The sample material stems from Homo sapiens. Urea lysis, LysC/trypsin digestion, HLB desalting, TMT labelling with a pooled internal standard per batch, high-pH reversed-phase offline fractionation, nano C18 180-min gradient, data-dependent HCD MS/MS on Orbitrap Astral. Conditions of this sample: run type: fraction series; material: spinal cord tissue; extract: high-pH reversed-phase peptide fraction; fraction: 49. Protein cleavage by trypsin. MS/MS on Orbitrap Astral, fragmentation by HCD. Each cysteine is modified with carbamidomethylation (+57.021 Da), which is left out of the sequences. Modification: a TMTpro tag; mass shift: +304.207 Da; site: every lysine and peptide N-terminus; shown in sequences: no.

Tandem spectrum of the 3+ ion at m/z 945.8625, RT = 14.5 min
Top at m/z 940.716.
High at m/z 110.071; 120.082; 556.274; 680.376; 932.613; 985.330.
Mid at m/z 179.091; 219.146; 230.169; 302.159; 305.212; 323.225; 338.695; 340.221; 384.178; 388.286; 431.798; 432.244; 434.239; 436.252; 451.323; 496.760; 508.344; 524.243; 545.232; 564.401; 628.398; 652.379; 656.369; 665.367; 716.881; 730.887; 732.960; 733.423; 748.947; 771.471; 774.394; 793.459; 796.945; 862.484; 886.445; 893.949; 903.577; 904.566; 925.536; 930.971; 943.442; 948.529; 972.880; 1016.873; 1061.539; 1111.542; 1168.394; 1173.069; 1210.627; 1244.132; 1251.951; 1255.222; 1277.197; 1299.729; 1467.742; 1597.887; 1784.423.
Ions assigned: y1 +K (451.32); y2 +L (564.40); y6 (932.61); b1 +M (436.25); b3 +MI (680.38); b7 (1111.54); b8 +V (1210.63); b10^2+ +LH (730.89); b11^2+ +S (774.39); b13-H2O^2+ (893.95); a3 (652.38); imm(H) (110.07); whole tag (305.21)
Proposed sequence: MMITSQDVLHSWAVPTLGLK 90%
Calculated mass: 2834.5684 Da
Intensity explained: 22%
Taxon: Homo sapiens
Measured neutral mass: 2834.566 Da
Stretches of unproven order: M2-I3, T4-D7, L9-H10, W12-V14, P15-G18